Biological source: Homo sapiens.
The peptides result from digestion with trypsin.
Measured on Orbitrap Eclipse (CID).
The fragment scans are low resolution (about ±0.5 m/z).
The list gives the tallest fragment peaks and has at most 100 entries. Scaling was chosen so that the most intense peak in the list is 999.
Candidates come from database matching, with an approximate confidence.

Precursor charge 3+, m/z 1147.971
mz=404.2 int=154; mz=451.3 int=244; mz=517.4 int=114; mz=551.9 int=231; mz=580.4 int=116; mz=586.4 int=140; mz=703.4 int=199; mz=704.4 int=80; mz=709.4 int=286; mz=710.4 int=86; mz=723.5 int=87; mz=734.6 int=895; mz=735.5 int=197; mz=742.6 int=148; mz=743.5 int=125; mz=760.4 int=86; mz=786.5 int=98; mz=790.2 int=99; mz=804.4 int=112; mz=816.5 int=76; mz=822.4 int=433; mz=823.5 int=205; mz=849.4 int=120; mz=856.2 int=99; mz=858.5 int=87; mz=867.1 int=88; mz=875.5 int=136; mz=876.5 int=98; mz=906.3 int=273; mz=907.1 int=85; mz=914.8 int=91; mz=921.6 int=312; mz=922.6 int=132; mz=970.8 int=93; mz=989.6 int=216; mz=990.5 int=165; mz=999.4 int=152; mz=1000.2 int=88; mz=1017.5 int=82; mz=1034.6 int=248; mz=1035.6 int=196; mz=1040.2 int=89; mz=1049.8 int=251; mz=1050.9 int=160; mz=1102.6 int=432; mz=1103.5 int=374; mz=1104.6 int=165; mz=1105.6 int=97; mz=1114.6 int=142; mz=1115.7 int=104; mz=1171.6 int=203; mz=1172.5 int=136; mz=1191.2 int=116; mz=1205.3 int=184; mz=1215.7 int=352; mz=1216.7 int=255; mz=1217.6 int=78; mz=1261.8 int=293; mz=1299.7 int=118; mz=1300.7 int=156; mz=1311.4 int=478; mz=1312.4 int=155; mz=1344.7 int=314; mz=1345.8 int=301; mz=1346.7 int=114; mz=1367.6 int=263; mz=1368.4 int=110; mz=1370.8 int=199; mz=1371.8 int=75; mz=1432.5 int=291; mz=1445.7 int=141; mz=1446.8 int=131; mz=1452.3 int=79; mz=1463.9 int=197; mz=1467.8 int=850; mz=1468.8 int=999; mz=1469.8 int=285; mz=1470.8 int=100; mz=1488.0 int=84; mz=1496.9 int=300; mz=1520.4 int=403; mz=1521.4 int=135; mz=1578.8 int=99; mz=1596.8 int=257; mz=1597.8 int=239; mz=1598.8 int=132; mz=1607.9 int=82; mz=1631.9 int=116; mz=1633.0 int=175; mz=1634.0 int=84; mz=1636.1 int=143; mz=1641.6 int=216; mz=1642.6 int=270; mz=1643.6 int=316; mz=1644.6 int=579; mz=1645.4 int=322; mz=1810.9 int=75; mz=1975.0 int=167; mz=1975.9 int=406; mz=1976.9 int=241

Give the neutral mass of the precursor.
Evaluating 3 × (m/z − 1.00728) gives 3440.891 Da.

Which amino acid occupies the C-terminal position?
Lysine (K).

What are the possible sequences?
1) [TMTpro]-VLGETANILETGETLEPAGAHLVLEEK[TMTpro] (prob. 0.99)

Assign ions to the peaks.
451.3: y1
580.4: y2
709.4: y3
822.4: y4
921.6: y5
1034.6: y6
1171.6: y7
586.4: y7^2+
1299.7: y9
1370.8: y10
1467.8: y11
734.6: y11^2+
1596.8: y12
1810.9: y14
906.3: y14^2+
970.8: y15^2+
999.4: y16^2+
1049.8: y17^2+
404.2: b1
517.4: b2
703.4: b4
875.5: b6
989.6: b7
1102.6: b8
1215.7: b9
1344.7: b10
1445.7: b11
1631.9: b13
816.5: b13^2+
867.1: b14^2+
1975.0: b16
1578.8: y12-H2O
786.5: b5-H2O
804.4: b5 or y4-H2O
704.4: b4 isotope
710.4: y3 isotope
823.5: y4 isotope
876.5: b6 isotope
922.6: y5 isotope
990.5: b7 isotope
1035.6: y6 isotope
1103.5: b8 isotope
1172.5: y7 isotope
1216.7: b9 isotope
1345.8: b10 isotope
1371.8: y10 isotope
1446.8: b11 isotope
1597.8: y12 isotope

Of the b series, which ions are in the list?
b1, b2, b4, b6, b7, b8, b9, b10, b11, b13, b14 and b16.

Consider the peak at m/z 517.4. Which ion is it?
At m/z 517.4: b2, corresponding to the first 2 residues (VL), charge 1+.

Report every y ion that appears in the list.
y1, y2, y3, y4, y5, y6, y7, y9, y10, y11, y12, y14, y15, y16 and y17.